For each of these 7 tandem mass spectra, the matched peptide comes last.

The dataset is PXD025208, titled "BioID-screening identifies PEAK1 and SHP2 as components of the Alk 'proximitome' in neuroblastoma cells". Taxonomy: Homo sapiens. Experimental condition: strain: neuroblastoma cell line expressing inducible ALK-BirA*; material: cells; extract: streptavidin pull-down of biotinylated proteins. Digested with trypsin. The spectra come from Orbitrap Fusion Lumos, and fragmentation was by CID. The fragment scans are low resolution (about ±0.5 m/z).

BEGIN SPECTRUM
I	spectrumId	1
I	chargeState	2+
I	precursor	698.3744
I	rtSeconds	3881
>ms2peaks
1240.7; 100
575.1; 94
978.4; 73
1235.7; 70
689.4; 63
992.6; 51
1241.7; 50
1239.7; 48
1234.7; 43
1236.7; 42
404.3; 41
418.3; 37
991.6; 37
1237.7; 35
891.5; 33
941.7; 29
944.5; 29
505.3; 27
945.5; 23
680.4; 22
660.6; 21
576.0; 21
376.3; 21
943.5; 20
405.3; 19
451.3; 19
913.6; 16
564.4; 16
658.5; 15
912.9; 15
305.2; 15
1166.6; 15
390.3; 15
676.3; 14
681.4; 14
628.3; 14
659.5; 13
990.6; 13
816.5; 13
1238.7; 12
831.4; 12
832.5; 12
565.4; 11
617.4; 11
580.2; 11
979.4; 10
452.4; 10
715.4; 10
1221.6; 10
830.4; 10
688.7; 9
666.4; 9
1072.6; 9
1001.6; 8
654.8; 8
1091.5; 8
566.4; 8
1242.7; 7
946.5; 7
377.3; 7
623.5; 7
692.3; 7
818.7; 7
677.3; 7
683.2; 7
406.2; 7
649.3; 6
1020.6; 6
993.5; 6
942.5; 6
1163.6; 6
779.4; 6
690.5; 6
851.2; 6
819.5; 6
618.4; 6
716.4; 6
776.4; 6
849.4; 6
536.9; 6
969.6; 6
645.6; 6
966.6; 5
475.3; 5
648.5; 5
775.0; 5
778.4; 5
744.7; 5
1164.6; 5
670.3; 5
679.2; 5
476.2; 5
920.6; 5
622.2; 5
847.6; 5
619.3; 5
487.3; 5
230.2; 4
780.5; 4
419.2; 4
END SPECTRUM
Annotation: 580.2 y5, 891.5 y8 +PLT, 978.4 y9 +S, 418.3 b1 +[+304.2071]-L, 505.3 b2 +S, 715.4 b4 +PL, 816.5 b5 +T, 1001.6 b7 +GQ, 1072.6 b8 +A, 1221.6 b9 +C[+45.9877], 776.4 y7-H2O, 487.3 b2-H2O, 390.3 a1, 689.4 precursor-H2O++, 419.2 b1 13C, 716.4 b4 13C, 979.4 y9 13C
Candidates, best first:
- [+304.2071]-LSPLTGQAC[+45.9877]R, 90%
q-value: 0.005
From protein: A-kinase anchor protein 11 (AKAP11, Q9UKA4)
Taxon: Homo sapiens
Neutral mass: 1394.734 Da
Order taken from the database: P3-L4, G6-Q7

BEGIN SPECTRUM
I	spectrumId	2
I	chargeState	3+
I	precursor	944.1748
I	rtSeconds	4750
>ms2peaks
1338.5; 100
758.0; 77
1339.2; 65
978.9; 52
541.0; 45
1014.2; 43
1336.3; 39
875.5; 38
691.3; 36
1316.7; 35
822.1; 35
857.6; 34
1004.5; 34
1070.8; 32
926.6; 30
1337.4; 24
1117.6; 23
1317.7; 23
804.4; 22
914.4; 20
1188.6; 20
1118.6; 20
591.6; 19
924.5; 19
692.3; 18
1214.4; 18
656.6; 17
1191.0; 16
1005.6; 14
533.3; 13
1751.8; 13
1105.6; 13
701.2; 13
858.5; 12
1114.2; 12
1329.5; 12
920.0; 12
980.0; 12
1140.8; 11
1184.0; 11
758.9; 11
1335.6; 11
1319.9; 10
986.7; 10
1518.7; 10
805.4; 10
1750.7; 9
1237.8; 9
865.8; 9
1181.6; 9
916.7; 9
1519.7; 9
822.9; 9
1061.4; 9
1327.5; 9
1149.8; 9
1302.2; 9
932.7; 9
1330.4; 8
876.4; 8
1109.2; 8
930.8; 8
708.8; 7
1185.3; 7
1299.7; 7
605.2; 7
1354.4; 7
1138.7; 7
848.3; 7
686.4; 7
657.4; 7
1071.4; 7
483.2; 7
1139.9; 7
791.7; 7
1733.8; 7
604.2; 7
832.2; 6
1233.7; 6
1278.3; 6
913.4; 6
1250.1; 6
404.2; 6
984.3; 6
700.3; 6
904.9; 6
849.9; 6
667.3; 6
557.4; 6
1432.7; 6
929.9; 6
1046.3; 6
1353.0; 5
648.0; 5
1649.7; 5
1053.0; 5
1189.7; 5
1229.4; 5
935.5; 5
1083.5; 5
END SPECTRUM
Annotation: 604.2 y6, 691.3 y7 +S, 804.4 y8 +L, 875.5 y9 +A, 1004.5 y10 +E, 1117.6 y11 +L, 1188.6 y12 +A, 1316.7 y13 +Q, 1518.7 y15 +SD, 1649.7 y16 +M, 1750.7 y17 +T, 1214.4 y20++ +EK[+304.2071]D, 404.2 b1 +[+304.2071]-V, 483.2 b3++ +EK[+304.2071], 541.0 b4++ +D, 1181.6 b5 +T, 591.6 b5++, 700.3 b7++ +MS, 758.0 b8++ +D, 822.1 b9++ +Q, 857.6 b10++ +A, 914.4 b11++ +L, 978.9 b12++ +E, 1014.2 b13++ +A, 1070.8 b14++ +L, 1114.2 b15++ +S, 1278.3 b19++, 1733.8 y17-NH3, 924.5 y18-H2O++, 904.9 b11-H2O++, 533.3 y5 or b2, 1149.8 y19++ or b16++, 692.3 y7 13C, 805.4 y8 13C, 876.4 y9 13C, 1005.6 y10 13C, 1118.6 y11 13C, 1189.7 y12 13C, 1317.7 y13 13C, 1519.7 y15 13C
Candidates, best first:
- [+304.2071]-VEK[+304.2071]DTMSDQALEALSASLGTR, 99%
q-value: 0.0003
From protein: Calpastatin (CAST, P20810)
Taxon: Homo sapiens
Neutral mass: 2829.503 Da
Order taken from the database: E2-K3, A16-G19, T20-R21

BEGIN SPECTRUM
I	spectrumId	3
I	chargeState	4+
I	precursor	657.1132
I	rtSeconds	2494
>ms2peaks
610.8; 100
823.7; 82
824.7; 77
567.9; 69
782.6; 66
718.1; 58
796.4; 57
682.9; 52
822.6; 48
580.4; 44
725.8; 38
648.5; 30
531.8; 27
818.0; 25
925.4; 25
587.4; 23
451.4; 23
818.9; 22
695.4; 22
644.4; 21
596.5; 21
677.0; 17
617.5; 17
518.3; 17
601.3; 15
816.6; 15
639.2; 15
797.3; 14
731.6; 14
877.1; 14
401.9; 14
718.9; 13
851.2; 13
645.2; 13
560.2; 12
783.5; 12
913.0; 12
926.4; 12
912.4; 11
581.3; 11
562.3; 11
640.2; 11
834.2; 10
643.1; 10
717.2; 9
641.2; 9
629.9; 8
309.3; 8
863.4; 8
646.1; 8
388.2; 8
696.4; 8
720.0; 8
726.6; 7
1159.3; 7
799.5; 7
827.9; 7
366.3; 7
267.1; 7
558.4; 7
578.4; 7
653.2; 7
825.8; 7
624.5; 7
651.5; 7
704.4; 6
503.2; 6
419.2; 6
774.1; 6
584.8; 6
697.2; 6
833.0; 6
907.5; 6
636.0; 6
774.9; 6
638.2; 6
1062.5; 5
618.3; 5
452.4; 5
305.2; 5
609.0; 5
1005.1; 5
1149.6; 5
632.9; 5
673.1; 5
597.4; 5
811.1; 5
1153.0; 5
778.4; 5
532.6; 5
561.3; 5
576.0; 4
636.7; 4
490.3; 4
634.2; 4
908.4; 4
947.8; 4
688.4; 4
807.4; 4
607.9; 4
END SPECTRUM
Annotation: 451.4 y1 +K[+304.2071], 580.4 y2 +E, 695.4 y3 +D, 796.4 y4 +T, 925.4 y5 +E, 1062.5 y6 +H, 531.8 y6++, 596.5 y7++ +E, 877.1 y9++ +K[+304.2071]E, 912.4 y10++ +A, 1005.1 y12++ +NA, 419.2 b2 +[+304.2071]-GG, 518.3 b3 +V, 617.5 b4 +V, 718.1 b9++, 782.6 b10++ +E, 851.2 b11++ +H, 567.9 b11+++, 610.8 b12+++ +E, 682.9 b14+++ +TD, 725.8 b15+++ +E, 562.3 y2-H2O, 778.4 y4-H2O, 907.5 y5-H2O, 490.3 a3, 644.4 b8-H2O++ or b13+++, 452.4 y1 13C, 581.3 y2 13C, 618.3 b4 13C, 696.4 y3 13C, 797.3 y4 13C, 908.4 y5-H2O 13C, 926.4 y5 13C
Candidates, best first:
- [+304.2071]-GGVVNAAK[+304.2071]EEHETDEK[+304.2071], 99%
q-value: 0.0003
From protein: U2 snRNP-associated SURP motif-containing protein (U2SURP, O15042)
Taxon: Homo sapiens
Neutral mass: 2624.424 Da
Order taken from the database: G1-G2, N5-A6, K8-E9

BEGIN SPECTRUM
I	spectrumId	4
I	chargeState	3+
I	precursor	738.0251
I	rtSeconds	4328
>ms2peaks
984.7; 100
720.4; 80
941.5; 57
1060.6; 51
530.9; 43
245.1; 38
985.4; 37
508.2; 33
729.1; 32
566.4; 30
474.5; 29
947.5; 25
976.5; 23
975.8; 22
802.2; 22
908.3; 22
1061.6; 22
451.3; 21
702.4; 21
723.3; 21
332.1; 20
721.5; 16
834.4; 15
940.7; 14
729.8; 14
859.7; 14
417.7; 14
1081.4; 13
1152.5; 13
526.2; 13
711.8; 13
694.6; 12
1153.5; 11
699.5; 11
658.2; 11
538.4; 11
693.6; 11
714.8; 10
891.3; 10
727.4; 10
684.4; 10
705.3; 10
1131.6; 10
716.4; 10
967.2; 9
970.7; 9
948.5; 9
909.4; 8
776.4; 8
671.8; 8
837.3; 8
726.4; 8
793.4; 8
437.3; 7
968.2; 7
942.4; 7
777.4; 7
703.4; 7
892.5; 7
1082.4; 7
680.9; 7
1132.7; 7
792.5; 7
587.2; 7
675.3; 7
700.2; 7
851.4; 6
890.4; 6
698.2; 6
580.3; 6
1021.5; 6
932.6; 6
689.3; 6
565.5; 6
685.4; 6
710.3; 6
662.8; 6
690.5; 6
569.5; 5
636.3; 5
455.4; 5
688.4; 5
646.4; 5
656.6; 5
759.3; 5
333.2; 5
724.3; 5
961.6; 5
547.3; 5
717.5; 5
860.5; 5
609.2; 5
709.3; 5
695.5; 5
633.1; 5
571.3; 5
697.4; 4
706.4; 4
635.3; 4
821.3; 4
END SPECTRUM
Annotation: 245.1 y2 +PE, 332.1 y3 +S, 723.3 y6 +LDY, 967.2 y8 +DE, 1081.4 y9 +N, 1152.5 y10 +A, 547.3 b2 +[+304.2071]-QN, 834.4 b5 +SEA, 947.5 b6 +L, 1060.6 b7 +I, 530.9 b7++, 1131.6 b8 +A, 566.4 b8++, 802.2 b12++, 859.7 b13++ +D, 984.7 b15++ +YS, 671.8 b10-H2O++, 724.3 y6 13C, 948.5 b6 13C, 1061.6 b7 13C, 1082.4 y9 13C, 1132.7 b8 13C, 1153.5 y10 13C
Candidates, best first:
- [+304.2071]-QNSEALIANDELDYSPE, 90%
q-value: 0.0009
From protein: Solute carrier family 7 member 14 (SLC7A14, Q8TBB6)
Taxon: Homo sapiens
Neutral mass: 2211.053 Da
Order taken from the database: Q1-N2, S3-A5, D10-E11, P16-E17

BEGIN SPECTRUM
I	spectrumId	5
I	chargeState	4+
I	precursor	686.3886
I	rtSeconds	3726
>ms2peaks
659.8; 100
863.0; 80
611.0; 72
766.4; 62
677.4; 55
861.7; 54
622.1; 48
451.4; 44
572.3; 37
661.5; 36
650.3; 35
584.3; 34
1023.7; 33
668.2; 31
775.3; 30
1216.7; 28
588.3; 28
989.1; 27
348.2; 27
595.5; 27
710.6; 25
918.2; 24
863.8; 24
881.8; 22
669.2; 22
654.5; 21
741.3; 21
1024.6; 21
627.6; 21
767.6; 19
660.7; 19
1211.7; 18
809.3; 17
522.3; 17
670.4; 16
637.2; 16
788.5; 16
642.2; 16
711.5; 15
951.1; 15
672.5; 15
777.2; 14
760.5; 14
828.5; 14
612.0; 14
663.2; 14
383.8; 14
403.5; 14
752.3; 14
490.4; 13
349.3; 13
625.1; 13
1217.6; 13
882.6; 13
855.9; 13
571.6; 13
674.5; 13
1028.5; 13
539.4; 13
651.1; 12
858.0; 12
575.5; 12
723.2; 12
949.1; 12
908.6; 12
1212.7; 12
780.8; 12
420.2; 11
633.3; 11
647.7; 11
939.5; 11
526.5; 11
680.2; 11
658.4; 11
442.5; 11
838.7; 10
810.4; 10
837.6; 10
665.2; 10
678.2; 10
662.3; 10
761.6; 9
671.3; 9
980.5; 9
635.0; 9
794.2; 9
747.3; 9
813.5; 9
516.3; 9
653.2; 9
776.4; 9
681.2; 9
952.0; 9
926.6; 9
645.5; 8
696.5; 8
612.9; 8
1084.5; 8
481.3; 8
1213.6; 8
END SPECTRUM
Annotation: 451.4 y1 +K[+304.2071], 522.3 y2 +A, 766.4 y4 +PF, 1028.5 y6 +C[+45.9877]L, 572.3 y7++ +D, 788.5 y8++ +K[+304.2071], 881.8 y10++ +AD, 420.2 b1 +[+304.2071]-D, 584.3 b5++, 858.0 b7++ +K[+304.2071]D, 622.1 b8+++ +C[+45.9877], 989.1 b9++ +L, 659.8 b9+++, 767.6 y4 13C
Candidates, best first:
- [+304.2071]-DK[+304.2071]EADK[+304.2071]DC[+45.9877]LPFAK[+304.2071], 99%
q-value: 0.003
From protein: E3 ubiquitin-protein ligase SH3RF1 (SH3RF1, Q7Z6J0)
Taxon: Homo sapiens
Neutral mass: 2741.525 Da
Order taken from the database: K2-E3, A4-D5, P10-F11

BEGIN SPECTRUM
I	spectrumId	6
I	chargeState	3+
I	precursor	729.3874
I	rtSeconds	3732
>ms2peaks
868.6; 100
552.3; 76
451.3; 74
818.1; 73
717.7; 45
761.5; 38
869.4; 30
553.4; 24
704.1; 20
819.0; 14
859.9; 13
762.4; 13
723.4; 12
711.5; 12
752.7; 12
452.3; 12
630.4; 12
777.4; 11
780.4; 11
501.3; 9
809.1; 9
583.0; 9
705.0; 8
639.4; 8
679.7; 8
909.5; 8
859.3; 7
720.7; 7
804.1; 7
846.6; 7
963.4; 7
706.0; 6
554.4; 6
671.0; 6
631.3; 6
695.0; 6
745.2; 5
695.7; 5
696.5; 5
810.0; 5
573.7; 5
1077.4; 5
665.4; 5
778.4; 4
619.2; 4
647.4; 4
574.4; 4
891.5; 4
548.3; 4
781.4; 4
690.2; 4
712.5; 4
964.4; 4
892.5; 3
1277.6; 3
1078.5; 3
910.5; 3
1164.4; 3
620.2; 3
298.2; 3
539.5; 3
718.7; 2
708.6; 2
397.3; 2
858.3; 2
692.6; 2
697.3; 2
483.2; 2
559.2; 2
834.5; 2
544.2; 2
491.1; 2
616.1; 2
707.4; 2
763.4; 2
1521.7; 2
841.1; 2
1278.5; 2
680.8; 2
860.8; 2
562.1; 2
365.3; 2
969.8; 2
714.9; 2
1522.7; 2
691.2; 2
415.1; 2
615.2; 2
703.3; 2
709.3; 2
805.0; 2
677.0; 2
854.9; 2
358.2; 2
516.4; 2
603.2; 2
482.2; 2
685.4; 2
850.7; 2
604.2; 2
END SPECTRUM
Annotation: 451.3 y1 +K[+304.2071], 552.3 y2 +T, 665.4 y3 +L, 780.4 y4 +D, 909.5 y5 +E, 491.1 b2 +[+304.2071]-GE, 619.2 b3 +Q, 777.4 b5 +SA, 834.5 b6 +G, 963.4 b7 +E, 1077.4 b8 +N, 1164.4 b9 +S, 583.0 b9++, 1277.6 b10 +L, 639.4 b10++, 704.1 b11++ +E, 1521.7 b12 +D, 761.5 b12++, 818.1 b13++ +L, 868.6 b14++ +T, 647.4 y3-H2O, 891.5 y5-H2O, 630.4 b10-H2O++, 809.1 b13-H2O++, 752.7 b12-H2O++ or b12-NH3++, 723.4 precursor-H2O+++, 452.3 y1 13C, 553.4 y2 13C, 778.4 b5 13C, 781.4 y4 13C, 910.5 y5 13C, 964.4 b7 13C, 1078.5 b8 13C, 1278.5 b10 13C, 1522.7 b12 13C
Candidates, best first:
- [+304.2071]-GEQSAGENSLEDLTK[+304.2071], 99%
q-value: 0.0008
From protein: Arf-GAP with SH3 domain, ANK repeat and PH domain-containing protein 1 (ASAP1, Q9ULH1)
Taxon: Homo sapiens
Neutral mass: 2185.140 Da
Order taken from the database: G1-E2, S4-A5

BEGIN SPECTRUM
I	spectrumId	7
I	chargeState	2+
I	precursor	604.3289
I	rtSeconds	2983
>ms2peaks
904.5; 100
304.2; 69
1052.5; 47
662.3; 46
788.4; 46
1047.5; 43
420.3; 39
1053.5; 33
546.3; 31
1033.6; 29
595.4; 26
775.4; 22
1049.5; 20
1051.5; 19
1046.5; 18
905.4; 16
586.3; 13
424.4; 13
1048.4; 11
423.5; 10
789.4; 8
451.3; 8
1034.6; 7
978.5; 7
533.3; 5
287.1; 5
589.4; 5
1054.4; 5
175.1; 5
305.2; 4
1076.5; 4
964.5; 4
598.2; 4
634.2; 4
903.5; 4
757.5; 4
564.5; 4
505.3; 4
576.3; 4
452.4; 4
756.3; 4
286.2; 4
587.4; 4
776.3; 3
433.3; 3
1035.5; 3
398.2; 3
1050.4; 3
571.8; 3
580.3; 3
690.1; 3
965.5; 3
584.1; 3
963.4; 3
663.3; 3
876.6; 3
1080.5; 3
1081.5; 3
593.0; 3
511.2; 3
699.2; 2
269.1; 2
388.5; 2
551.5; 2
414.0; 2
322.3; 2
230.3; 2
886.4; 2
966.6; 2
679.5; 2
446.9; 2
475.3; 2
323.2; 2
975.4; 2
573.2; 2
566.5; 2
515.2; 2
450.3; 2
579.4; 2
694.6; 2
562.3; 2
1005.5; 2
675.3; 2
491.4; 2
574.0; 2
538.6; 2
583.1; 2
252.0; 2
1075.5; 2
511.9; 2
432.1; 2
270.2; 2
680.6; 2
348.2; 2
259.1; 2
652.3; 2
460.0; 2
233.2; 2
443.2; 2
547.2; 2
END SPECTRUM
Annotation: 175.1 y1 +R, 304.2 y2 +E, 433.3 y3 +E, 546.3 y4 +I, 788.4 y6 +LE, 420.3 b1 +[+304.2071]-D, 533.3 b2 +L, 662.3 b3 +E, 775.4 b4 +I, 904.5 b5 +E, 1033.6 b6 +E, 286.2 y2-H2O, 287.1 y2-NH3, 757.5 b4-H2O, 886.4 b5-H2O, 505.3 a2, 595.4 precursor-H2O++, 547.2 y4 13C, 663.3 b3 13C, 776.3 b4 13C, 789.4 y6 13C, 905.4 b5 13C, 1034.6 b6 13C
Candidates, best first:
- [+304.2071]-DLEIEER, 99%
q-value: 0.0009
From protein: Ankyrin repeat domain-containing protein 11 (ANKRD11, Q6UB99)
Taxon: Homo sapiens
Neutral mass: 1206.643 Da
Order taken from the database: none